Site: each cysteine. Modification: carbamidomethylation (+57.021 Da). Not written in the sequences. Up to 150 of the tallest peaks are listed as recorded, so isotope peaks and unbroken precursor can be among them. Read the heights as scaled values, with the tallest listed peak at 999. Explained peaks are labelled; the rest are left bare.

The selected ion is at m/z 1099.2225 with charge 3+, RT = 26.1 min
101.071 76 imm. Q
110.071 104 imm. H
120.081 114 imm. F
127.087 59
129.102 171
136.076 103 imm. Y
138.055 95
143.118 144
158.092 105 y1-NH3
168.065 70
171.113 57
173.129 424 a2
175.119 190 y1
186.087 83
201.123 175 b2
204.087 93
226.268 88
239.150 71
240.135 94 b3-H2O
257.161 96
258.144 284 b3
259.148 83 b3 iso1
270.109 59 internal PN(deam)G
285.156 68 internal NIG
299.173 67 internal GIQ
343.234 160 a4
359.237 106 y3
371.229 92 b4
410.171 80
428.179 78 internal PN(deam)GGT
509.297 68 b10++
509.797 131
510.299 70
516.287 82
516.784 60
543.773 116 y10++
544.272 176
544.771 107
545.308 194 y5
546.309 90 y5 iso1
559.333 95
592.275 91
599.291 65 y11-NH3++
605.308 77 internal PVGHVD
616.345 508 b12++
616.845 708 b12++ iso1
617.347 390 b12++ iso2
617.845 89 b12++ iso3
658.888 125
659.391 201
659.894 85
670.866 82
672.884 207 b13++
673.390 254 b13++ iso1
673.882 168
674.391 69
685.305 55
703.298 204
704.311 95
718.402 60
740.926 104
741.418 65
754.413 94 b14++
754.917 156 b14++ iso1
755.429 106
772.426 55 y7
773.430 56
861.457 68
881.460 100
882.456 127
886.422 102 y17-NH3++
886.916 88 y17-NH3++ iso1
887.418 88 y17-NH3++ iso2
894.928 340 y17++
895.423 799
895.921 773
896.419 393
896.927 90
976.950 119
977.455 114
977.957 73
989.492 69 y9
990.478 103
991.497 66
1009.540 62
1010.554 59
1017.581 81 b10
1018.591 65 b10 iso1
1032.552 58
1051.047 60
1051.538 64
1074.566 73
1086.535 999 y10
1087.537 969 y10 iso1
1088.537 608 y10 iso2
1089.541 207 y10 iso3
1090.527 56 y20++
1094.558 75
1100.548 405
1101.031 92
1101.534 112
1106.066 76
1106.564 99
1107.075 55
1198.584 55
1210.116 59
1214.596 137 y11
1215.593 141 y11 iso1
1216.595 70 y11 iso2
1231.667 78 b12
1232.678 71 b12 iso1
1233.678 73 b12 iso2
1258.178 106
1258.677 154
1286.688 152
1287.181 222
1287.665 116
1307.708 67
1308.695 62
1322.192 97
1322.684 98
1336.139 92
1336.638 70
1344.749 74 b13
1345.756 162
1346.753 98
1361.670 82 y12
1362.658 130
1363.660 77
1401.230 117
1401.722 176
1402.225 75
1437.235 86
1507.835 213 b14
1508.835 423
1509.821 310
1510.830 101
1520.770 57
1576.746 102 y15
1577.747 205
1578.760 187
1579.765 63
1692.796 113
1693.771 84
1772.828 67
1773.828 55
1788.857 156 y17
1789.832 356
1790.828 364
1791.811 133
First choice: SIGIQKPVGHVDIYPN(deam)GGTFQPGCNIGEAIR
Assignment confidence: toss-up, 50%
Alternatives: SIGIQKPVGHVDIYPNGGTFQ(deam)PGCNIGEALR [toss-up, 40%]; SIGIQKPVGHVDIYPNGGTFQ(deam)PGCNIGEAIR [long shot, 5%]
Observed mass: 3294.646 Da

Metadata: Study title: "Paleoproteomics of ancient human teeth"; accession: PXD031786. Source organism: Homo sapiens. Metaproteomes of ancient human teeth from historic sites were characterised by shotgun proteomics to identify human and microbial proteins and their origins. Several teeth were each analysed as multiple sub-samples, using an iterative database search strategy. Conditions of this sample: material: ancient tooth. Digestion of the proteins employed trypsin. Acquisition instrument: Orbitrap Exploris 480.